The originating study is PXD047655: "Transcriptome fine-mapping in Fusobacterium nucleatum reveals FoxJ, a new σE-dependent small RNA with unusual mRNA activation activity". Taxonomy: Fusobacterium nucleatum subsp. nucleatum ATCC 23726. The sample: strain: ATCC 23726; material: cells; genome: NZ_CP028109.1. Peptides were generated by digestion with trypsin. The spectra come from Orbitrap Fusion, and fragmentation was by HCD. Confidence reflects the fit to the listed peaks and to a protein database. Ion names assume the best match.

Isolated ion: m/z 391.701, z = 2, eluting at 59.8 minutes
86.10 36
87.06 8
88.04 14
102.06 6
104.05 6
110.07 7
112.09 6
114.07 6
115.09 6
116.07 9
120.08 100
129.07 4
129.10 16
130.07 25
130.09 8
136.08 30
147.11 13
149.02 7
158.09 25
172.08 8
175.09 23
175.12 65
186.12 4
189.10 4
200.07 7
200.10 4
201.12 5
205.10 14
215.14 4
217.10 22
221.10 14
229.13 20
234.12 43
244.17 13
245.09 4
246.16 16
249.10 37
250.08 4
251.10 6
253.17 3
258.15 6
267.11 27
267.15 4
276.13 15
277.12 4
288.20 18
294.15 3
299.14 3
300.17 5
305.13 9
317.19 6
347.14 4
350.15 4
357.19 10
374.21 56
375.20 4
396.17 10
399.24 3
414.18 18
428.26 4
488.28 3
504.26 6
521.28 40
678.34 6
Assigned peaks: 175.12: y1 +R, 246.16: y2 +A, 317.19: y3 +A, 374.21: y4 +G, 521.28: y5 +F, 158.09: y1-NH3, 229.13: y2-NH3, 300.17: y3-NH3, 357.19: y4-NH3, 504.26: y5-NH3, 245.09: b2-NH3, 87.06: a1, 234.12: a2, 129.07: internal GA, 200.10: internal GAA, 205.10: internal FG, 276.13: internal FGA, 112.09: immonium R-NH3, 120.08: immonium F
Top hit: NFFGAAR 99%
Elemental formula: C36H51N11O9 | Theoretical neutral mass: 781.3871 Da | Backbone bonds with an ion: 5 of 6 | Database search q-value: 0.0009 | Organism: Fusobacterium nucleatum | Observed mass: 781.387 Da | Stretches of unproven order: N1-F2